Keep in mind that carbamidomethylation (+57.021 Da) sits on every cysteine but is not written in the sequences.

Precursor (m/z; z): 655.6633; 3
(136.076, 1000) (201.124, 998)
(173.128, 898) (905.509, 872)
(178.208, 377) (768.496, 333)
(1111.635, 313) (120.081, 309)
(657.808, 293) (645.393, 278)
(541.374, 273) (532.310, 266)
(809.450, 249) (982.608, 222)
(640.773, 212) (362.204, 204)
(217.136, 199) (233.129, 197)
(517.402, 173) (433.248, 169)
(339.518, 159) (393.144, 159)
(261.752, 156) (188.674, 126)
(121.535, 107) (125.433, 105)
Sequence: FNGNLYTYSPYLVASQK
Chance of being right: 0.90
Also possible: n/a
PTMs: none
Molecular formula: C92H133N21O27
Calculated monoisotopic mass: 1963.9680 Da
Mass error: +0.0 ppm
Matched intensity: 34%
Backbone bonds with an ion: 4 of 16
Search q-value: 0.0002
Protein: Dolichyl-diphosphooligosaccharide--protein glycosyltransferase subunit 1 (LOC113496782, A0A7E5VU81)
Residues: 158-174
Species: Trichoplusia ni
Neutral mass: 1963.968 Da
Peak assignments:
136.076: imm Y
905.509: y8+
120.081: imm F
645.393: y6+
532.310: y5+
362.204: y3+

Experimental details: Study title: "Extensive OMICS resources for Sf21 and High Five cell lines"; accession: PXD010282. Species listed for the study: Spodoptera frugiperda and Trichoplusia ni. The sample: strain: High Five; material: cells; extract: tryptic peptides, high pH reversed-phase prefractionated; method: MaxQuant Andromeda peak list, HCD FTMS. Protease used: trypsin. Processing: isotope clusters collapsed and converted to charge 1; other peaks left as measured.